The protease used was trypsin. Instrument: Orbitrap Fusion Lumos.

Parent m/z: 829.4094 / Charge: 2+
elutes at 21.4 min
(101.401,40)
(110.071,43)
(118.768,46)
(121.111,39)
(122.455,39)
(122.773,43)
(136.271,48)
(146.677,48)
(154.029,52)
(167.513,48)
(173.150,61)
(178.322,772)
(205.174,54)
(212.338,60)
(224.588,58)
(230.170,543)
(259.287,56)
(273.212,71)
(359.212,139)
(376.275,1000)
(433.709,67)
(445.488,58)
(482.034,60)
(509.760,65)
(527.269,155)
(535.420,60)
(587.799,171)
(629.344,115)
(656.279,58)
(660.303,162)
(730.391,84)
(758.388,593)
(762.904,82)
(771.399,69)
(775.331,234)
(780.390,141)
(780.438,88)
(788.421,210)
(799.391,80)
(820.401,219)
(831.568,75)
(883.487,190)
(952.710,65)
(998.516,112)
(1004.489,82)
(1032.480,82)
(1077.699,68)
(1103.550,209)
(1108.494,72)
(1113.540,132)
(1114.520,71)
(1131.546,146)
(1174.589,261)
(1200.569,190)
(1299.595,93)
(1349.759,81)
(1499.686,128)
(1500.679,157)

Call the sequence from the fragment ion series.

Neutral precursor mass: 1656.804 Da, from m/z 829.4094 at charge 2+.

y ladder from the C-terminus, baseline water + proton = 19.018:
y1 376.275: +357.257 = K(+229.16)
y2 527.269: +150.994 = C(+47.98)
y(n) 883.487: +356.218 = a gap, not read here
y(n) 998.516: +115.029 = D
y(n) 1113.540: +115.024 = D
y(n) 1299.595: +186.055 = possibly A + D, or E + G
Between the last y ion and the whole peptide (MH+): 358.22 = E with the terminal +229.16

b series, reading in from the N-terminus, initial value a proton (1.007):
b1 359.212: +358.205 = E with the terminal +229.16
b(n) 660.303: +301.091 = possibly D + W
b(n) 775.331: +115.028 = D
b(n) 1032.480: +257.149 = possibly R + T
b(n) 1131.546: +99.066 = V
Delta mass, final b ion to full peptide (MH+ minus water): 508.25 = a gap, not read here

Together the steps give [TMT6plex]-E[186.055]DD[257.149]VC[Trioxidation]K[TMT6plex], with each open stretch written as its mass.

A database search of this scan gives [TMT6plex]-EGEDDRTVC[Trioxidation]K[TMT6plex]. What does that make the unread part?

- GE: calculated 186.064, observed 186.055
- RT: calculated 257.149, observed 257.149
Whole peptide: calculated 1656.803 Da, measured 1656.804.

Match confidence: 90%
Matched peaks:
ion	m/z
y1	376.275
cleaved tag	230.170
b5	775.331
parent-H2O 2+	820.401
a8	1103.550
y5	883.487
b4	660.303
y2	527.269
b8	1131.546
b1	359.212
y7	1113.540
y6	998.516
y9	1299.595
b7	1032.480
a7	1004.489
b8-NH3	1114.520